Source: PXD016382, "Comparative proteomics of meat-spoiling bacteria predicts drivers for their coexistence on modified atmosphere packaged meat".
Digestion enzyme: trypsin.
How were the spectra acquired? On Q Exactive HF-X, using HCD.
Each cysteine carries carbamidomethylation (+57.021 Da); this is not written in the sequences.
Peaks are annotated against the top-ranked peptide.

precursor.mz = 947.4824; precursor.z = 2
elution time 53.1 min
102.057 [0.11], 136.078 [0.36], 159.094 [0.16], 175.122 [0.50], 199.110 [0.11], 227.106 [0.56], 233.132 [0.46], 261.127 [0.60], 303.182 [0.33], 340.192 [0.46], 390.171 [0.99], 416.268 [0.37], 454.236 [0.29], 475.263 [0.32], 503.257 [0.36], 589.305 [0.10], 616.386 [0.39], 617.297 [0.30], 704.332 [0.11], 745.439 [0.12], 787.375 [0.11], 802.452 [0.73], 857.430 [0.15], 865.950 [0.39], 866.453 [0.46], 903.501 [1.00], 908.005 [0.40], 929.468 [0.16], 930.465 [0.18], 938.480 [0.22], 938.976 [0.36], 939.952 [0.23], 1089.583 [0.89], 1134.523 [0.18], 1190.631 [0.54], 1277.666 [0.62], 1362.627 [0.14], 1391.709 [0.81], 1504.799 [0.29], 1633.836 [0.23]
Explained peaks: {"903.501": "y8", "390.171": "b3", "1089.583": "y9", "1391.709": "y12", "802.452": "y7", "1277.666": "y11", "261.127": "b2", "227.106": "PE internal", "1190.631": "y10", "175.122": "y1", "866.453": "y15^2+ 13C", "340.192": "PEL internal", "233.132": "a2", "616.386": "y5", "865.950": "y15^2+", "416.268": "y3", "938.976": "parent-17^2+", "136.078": "imm. Y", "503.257": "b4", "303.182": "y2", "475.263": "a4", "617.297": "b5", "454.236": "PELN internal", "1504.799": "y13", "1633.836": "y14", "938.480": "parent-18^2+", "159.094": "imm. W", "857.430": "y15-17^2+", "704.332": "b6", "199.110": "PE-28 internal", "102.057": "imm. E", "787.375": "b7-18", "589.305": "a5"}
Peptide call: YPELNSTWTGESIIQR
Match confidence: 99%
Theoretical neutral mass: 1892.9268 Da | Explained intensity: 91% | Bond coverage: 13 of 15 | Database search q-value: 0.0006